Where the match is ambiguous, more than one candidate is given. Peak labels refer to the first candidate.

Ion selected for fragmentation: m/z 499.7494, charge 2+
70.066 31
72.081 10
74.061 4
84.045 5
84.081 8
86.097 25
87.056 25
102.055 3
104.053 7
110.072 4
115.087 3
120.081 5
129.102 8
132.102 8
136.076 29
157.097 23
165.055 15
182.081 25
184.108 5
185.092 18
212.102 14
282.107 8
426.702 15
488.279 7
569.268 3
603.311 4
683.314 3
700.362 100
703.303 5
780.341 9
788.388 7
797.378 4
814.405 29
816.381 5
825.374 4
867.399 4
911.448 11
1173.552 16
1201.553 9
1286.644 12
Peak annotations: [(132.10, "y1"), (488.28, "y4"), (603.31, "y5"), (700.36, "y6"), (814.41, "y7"), (911.45, "y8"), (185.09, "b2"), (867.40, "b8"), (797.38, "y7-NH3"), (282.11, "b3-NH3"), (157.10, "a2"), (184.11, "int PN-CO"), (212.10, "int PN"), (569.27, "int PDREA"), (70.07, "imm P"), (84.05, "imm E-H2O"), (86.10, "imm L/I"), (87.06, "imm N"), (102.06, "imm E")]
Top hit: SPNPDREAI
Est. probability: 99%
Mods: none
Elemental formula: C41H67N13O16
Monoisotopic mass: 997.4829 Da
Precursor mass error: +1.4 ppm
Explained intensity: 62%
Bond coverage: 6 of 8
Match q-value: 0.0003
Taxon: Homo sapiens
Residues the ladder does not order: R6-A8

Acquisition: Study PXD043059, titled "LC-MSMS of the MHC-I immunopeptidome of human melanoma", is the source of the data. The biological source of the sample is Homo sapiens. Sample conditions: extract: MHC class I immunoprecipitated peptides. These are peptides measured without any protease digest. The experiment used orbitrap as its mass spectrometer.